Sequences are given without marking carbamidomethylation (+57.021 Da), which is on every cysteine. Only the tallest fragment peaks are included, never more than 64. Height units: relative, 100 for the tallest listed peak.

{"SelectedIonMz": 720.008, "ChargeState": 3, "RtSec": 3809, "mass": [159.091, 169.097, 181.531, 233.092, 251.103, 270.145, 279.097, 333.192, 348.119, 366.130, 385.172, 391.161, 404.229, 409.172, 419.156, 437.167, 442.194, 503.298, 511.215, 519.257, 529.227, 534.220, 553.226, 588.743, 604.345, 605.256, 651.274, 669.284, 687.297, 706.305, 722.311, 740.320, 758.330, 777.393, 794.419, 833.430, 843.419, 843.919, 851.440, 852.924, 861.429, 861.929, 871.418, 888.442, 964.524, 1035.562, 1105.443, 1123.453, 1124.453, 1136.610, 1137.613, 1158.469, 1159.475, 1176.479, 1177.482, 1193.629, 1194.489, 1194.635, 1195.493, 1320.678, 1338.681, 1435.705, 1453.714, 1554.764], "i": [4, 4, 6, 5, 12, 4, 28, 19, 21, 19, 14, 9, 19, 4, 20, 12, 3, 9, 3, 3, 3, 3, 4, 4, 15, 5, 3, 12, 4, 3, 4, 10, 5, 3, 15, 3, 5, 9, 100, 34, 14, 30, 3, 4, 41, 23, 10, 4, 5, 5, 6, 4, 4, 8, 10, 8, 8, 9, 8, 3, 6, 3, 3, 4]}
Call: YDSAPATDGSGTALGW[+3.9949]TVAWK (0.90)
Explained intensity: 73%
Bonds covered: 16 of 20
Precursor neutral mass: 2157.002 Da
Order not shown by the fragments: Y1-D2, D8-S10, W20-K21
Annotation: 159.091 is imm W | 169.097 is internal AP | 251.103 is a2 | 270.145 is internal PAT | 279.097 is b2 | 333.192 is y2 | 348.119 is b3-H2O | 366.130 is b3 | 385.172 is internal PATD | 404.229 is y3 | 409.172 is a4 | 419.156 is b4-H2O | 437.167 is b4 | 442.194 is internal PATDG | 503.298 is y4 | 529.227 is internal PATDGS | 534.220 is b5 | 604.345 is y5 | 605.256 is b6 | 706.305 is b7 | 794.419 is y6 | 833.430 is y7-H2O | 851.440 is y7 | 861.429 is y17^2+ | 964.524 is y8 | 1035.562 is y9 | 1105.443 is b12-H2O | 1123.453 is b12 | 1124.453 is b12 13C | 1136.610 is y10 | 1137.613 is y10 13C | 1176.479 is b13-H2O | 1177.482 is b13-H2O 13C | 1193.629 is y11 | 1194.489 is b13 | 1194.635 is y11 13C | 1195.493 is b13 13C

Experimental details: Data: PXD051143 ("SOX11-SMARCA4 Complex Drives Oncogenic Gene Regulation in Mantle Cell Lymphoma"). This one is from Homo sapiens. Cleaved with trypsin. Fragmentation: HCD; instrument: Orbitrap Fusion Lumos.